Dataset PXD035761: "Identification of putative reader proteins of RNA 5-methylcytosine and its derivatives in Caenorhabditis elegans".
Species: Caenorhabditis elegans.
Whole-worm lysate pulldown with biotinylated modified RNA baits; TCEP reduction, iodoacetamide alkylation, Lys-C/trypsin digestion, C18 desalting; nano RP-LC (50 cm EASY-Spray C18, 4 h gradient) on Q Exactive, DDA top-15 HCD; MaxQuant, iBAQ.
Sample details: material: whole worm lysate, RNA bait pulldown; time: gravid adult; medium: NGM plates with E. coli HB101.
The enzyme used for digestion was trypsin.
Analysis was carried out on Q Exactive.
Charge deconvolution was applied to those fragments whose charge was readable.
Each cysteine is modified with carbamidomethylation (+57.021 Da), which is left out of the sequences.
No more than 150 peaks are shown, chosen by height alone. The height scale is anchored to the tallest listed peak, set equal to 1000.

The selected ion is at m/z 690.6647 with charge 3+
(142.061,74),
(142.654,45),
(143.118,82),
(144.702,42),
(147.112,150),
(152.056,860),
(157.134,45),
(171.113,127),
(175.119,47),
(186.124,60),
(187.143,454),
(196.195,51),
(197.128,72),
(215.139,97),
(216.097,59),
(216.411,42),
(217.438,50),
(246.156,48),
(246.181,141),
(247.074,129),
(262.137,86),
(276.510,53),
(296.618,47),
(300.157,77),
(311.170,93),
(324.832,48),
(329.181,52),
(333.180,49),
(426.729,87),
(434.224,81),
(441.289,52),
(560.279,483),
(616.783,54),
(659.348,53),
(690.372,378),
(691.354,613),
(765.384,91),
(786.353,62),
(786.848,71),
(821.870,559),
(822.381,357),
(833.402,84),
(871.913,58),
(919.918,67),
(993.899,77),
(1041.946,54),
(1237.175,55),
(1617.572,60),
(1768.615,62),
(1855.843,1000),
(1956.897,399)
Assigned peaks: y1 +K = 147.112, y2 +D = 262.137, y3 +A = 333.180, y4 +T = 434.224, y7 +TMV = 765.384, y14++ = 786.353, y15++ +A = 821.870, y17 +NV = 1855.843, y18 +T = 1956.897, b2 +IT = 215.139, b3 +N = 329.181, y17-NH3++ = 919.918, b2-H2O = 197.128, b3-H2O = 311.170, a2 = 187.143, int VA-CO = 143.118, int VA = 171.113, int TN = 216.097, y14++ isotope = 786.848
First choice: ITNVAFRDDGESTMVTADK (99%)
Formula: C86H140N24O33S | Error: -0.6 ppm | Intensity explained: 45% | Bond coverage: 10 of 18 | Protein: WD_REPEATS_REGION domain-containing protein (CELE_Y45F10D.7, O62477) | Neutral mass: 2068.972 Da | Order not fixed by the main ion series: F6-S12, T13-V15